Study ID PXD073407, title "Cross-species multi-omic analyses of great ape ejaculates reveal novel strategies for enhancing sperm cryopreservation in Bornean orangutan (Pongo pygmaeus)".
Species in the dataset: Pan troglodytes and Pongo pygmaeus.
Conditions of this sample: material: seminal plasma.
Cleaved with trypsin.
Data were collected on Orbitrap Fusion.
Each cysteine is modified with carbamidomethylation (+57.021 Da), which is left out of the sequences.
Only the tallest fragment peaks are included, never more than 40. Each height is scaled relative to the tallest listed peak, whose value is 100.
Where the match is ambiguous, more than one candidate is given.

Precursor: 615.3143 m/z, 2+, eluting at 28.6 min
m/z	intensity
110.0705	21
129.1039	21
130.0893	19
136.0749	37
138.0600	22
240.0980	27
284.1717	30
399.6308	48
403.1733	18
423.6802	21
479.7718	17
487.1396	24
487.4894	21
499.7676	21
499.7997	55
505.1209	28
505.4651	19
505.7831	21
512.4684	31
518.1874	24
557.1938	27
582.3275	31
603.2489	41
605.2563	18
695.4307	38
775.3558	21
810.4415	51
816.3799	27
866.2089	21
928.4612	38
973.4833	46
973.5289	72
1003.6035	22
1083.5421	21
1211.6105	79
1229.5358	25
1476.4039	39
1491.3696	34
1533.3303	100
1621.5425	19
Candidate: QQYDLNALHK
Reliability: 99%
PTMs: none; Calculated mass: 1228.6200 Da; Precursor mass error: -4.9 ppm; Intensity explained: 33%; Bonds covered: 6 of 9; Peptide ends: one end was not made by the enzyme; Order taken from the database: N6-L8
Peak annotations: 973.5289 y8, 810.4415 y7, 695.4307 y6, 928.4612 b8-H2O, 136.0749 Imm-Y, 582.3275 y5, 284.1717 y2, 240.0980 b2-NH3, 518.1874 b4-NH3, 1083.5421 b9, 110.0705 Imm-H, 129.1039 y1-H2O, 130.0893 y1-NH3